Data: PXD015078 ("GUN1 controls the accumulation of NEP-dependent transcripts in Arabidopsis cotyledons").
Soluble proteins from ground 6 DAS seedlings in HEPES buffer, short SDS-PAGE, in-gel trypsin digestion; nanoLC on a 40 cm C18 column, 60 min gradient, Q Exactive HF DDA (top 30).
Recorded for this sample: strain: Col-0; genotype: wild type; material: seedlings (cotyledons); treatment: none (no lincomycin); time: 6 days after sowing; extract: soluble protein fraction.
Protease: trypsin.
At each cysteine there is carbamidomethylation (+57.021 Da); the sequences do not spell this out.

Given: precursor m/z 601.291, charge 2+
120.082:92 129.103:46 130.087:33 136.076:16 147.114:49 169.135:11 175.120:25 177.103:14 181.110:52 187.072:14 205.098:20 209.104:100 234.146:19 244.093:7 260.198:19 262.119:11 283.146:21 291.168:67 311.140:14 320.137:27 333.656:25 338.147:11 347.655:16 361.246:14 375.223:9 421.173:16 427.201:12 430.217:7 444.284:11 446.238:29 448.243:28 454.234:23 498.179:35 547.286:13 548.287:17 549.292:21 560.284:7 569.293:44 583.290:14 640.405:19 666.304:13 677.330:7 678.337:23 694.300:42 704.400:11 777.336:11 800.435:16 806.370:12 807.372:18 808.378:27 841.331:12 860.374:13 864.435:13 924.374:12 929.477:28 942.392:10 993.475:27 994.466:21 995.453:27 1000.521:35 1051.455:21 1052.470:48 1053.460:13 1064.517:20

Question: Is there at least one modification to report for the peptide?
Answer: Yes. Modification list: oxidation on M7.

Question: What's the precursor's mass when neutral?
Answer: 1200.567 Da [(m/z − 1.00728) × 2].

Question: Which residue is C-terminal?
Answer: Lysine, K.

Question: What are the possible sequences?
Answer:
1. HAECPVM[Oxidation]TIK - near certain

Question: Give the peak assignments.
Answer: b2 209.104 | a2 181.110 | y1 147.114 | y1-18 129.103 | prec-64(2+) 569.293 | b6 694.300 | y9-64 1000.521 | b4 498.179 | y1-17 130.087 | y8-64 929.477 | y8 993.475 | b3-18 320.137 | y9 1064.517 | y6-64 640.405 | y2 260.198 | y7-64 800.435 | b6(2+) 347.655 | b7(2+) 421.173 | y3 361.246 | a6 666.304 | y7 864.435 | b7 841.331 | b8-18 924.374 | b7-64 777.336 | b3 338.147 | y4-64 444.284 | y6 704.400 | b8 942.392

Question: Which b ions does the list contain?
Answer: b2, b3, b4, b6, b7 and b8.

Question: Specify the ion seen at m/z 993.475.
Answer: Assignment for m/z 993.475: y8, i.e. the last 8 residues (ECPVMTIK), charge 1+.

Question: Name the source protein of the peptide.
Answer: Universal stress protein A-like protein (At3g01520, Q8LGG8), residues 153 to 162; it is shared, with other genes numbering 2.